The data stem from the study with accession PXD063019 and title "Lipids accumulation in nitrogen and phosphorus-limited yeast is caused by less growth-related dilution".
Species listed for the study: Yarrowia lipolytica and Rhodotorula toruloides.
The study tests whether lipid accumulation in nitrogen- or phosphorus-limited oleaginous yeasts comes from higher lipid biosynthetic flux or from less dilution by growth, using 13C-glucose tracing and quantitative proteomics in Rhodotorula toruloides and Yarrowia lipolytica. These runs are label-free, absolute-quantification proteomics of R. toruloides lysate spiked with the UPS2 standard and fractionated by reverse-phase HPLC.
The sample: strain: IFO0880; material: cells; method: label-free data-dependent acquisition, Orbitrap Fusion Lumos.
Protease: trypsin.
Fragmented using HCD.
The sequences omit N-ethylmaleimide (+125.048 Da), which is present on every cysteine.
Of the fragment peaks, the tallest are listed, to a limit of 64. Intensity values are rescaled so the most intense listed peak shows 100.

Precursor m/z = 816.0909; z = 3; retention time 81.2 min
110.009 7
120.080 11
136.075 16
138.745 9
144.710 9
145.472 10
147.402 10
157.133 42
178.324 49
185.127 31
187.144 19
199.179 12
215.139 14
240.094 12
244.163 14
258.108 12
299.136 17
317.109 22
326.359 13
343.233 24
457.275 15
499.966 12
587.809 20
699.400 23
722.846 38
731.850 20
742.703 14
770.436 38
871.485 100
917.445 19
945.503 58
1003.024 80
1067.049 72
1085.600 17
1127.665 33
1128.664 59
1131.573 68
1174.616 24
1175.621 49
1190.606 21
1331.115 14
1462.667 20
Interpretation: ALEQDFGRPAFETITAEINPVK, 65%; else ALEQDFGRPAFETITAELNPVK, 35%
Mass alone cannot separate the I and L versions.
Precursor neutral mass: 2445.251 Da
Fragment assignments (first sequence): 343.233 (y3), 457.275 (y4), 699.400 (y6), 770.436 (y7), 871.485 (y8), 945.503 (y17++), 1003.024 (y18++), 1067.049 (y19++), 1131.573 (y20++), 185.127 (b2), 917.445 (b8), 731.850 (b13++), 722.846 (b13-H2O++), 157.133 (a2), 187.144 (internal-TI-CO), 215.139 (internal-TI), 258.108 (internal-EQ), 120.080 (imm F)